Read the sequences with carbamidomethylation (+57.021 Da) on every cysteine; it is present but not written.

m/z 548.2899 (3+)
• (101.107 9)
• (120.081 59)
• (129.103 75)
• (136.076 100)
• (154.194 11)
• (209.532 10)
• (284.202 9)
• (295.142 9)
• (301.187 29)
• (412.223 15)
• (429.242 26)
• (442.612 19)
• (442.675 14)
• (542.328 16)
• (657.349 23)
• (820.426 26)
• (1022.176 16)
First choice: AKFFLTDYDLQGPK - 90%
PTMs: none; Molecular formula: C78H115N17O22; Precursor mass error: +4.6 ppm; Intensity explained: 83%; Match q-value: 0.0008; From protein: Lipoprotein (HMPREF9195_00144, A0AA87TG13); Position in protein: 64-77
Labelled peaks: 101.107 (imm(K)), 120.081 (imm(F)), 129.103 (y1-H2O), 136.076 (imm(Y)), 295.142 (internal FF), 301.187 (y3), 412.223 (b7++), 429.242 (y4), 542.328 (y5), 657.349 (y6), 820.426 (y7)

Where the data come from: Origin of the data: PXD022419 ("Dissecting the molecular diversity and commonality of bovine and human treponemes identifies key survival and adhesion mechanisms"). Sample details: material: cell pellet. The peptides result from digestion with trypsin. Spectrometer: Q Exactive.